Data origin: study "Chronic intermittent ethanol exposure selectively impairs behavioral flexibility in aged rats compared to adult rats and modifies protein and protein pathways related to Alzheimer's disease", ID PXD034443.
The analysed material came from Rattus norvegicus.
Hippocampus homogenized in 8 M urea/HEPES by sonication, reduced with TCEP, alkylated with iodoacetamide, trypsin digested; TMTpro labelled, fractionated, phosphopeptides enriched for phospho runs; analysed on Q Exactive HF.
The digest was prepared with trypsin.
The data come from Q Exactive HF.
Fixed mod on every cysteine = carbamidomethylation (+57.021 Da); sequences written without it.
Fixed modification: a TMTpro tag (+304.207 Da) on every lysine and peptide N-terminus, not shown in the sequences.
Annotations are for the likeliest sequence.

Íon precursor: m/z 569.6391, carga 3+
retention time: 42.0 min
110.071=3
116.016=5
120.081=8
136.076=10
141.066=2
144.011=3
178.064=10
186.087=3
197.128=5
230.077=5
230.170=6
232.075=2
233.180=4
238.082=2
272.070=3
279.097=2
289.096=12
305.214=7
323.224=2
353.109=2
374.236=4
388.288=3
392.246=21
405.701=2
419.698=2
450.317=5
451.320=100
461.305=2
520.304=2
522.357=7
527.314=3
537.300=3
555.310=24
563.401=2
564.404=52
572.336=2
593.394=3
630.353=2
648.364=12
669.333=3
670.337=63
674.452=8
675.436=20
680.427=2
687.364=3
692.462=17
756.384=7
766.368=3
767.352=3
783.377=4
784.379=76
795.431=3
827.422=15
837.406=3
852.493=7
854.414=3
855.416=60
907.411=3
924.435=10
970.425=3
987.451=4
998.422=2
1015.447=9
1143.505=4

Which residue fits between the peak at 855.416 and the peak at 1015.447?
The observed gap, 160.031, agrees with the residue mass of cysteine (C) with carbamidomethylation, 160.031.

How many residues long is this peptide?
9 residues long.

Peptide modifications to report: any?
Nope.

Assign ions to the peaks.
y1 +K	451.320
y2 +I	564.404
y3 +Q	692.462
y4 +C	852.493
b1 +S	392.246
b2 +Y	555.310
b3 +D	670.337
b4 +N	784.379
b5 +A	855.416
b6 +C	1015.447
b7 +Q	1143.505
y3-H2O	674.452
y3-NH3	675.436
b2-H2O	537.300
b4-H2O	766.368
b4-NH3	767.352
b5-H2O	837.406
b6-NH3	998.422
a2	527.314
a4	756.384
a5	827.422
a6	987.451
int. NA	186.087
int. DN	230.077
int. AC	232.075
int. YD	279.097
int. CQ	289.096
immonium Y	136.076
cleaved tag	305.214

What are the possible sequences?
SYDNACQIK
Chance of being right: 99%
Other candidates: none close

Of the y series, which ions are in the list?
y1, y2, y3 and y4.

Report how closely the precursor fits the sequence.
We calculate m/z 569.6391, so the error is 0.0 ppm.